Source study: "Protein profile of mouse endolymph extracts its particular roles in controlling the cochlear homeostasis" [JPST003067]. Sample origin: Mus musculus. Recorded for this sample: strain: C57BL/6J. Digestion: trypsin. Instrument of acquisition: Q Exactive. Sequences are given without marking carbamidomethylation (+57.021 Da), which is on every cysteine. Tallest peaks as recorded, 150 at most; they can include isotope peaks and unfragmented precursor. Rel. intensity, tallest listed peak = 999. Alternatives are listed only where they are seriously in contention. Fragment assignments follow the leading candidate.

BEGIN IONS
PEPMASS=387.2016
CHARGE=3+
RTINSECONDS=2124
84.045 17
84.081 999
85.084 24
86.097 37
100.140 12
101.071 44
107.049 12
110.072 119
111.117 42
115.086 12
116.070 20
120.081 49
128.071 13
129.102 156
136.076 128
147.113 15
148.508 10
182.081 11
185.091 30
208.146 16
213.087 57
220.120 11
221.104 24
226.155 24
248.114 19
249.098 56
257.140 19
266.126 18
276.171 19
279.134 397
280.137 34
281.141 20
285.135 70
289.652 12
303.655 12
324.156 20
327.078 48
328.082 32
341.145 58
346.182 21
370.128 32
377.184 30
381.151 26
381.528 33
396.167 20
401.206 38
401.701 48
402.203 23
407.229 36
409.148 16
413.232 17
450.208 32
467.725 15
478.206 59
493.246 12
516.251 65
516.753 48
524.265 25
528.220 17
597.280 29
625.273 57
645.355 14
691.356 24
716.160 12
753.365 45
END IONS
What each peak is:
ion	m/z
imm(Q-NH3)	84.045
imm(K-NH3)	84.081
imm(K-NH3) iso1	85.084
imm(Q)	101.071
imm(H)	110.072
imm(F)	120.081
imm(Y)	136.076
y1	182.081
b2-H2O	208.146
b2	226.155
y2	279.134
y2 iso1	280.137
b5²⁺	303.655
b3-NH3	324.156
internal PDQ	341.145
y5²⁺	346.182
b6²⁺	377.184
internal DQH	381.151
precursor-NH3³⁺	381.528
y6-NH3²⁺	401.701
y6-NH3²⁺ iso1	402.203
y3	407.229
internal HFK	413.232
y7²⁺	467.725
internal PDQH	478.206
y8²⁺	516.251
y8²⁺ iso1	516.753
internal DQHF	528.220
internal PDQHF	625.273
y5	691.356
b6	753.365
Leading candidate: KPDQHFKPY
How sure: 99%
Other candidates: none
PTMs: none
Molecular formula: C55H78N14O14
Theoretical neutral mass: 1158.5822 Da
Matched intensity: 72%
Bonds covered: 7 of 8
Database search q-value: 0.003
Neutral mass: 1158.583 Da